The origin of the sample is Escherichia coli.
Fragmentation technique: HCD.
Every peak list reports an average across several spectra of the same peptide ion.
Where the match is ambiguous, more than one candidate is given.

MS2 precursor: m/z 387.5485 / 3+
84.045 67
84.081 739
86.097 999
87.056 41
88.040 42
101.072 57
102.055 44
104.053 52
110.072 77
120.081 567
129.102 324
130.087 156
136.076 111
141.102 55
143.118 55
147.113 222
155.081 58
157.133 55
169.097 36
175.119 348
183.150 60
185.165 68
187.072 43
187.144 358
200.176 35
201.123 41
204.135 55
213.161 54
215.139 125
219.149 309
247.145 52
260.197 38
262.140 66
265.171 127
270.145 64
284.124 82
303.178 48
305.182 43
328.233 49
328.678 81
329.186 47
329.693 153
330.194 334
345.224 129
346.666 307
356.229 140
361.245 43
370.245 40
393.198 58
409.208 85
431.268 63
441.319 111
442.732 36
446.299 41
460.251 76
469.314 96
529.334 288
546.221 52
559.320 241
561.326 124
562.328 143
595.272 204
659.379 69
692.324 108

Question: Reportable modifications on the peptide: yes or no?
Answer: No modification to report.

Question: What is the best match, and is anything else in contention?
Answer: KVAGIPGEFDK (confidence 99%)

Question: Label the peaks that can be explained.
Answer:
86.097: immonium L/I
84.081: immonium K-NH3
120.081: immonium F
129.102: y1-H2O
346.666: y6²⁺
147.113: y1
595.272: y5
130.087: y1-NH3
356.229: b4
441.319: a5
692.324: y6
469.314: b5
409.208: y3
284.124: internal PGE
84.045: immonium E-H2O
262.140: y2
141.102: b3-H2O²⁺
546.221: internal PGEFD
328.233: a4
102.055: immonium E
88.040: immonium D
200.176: a2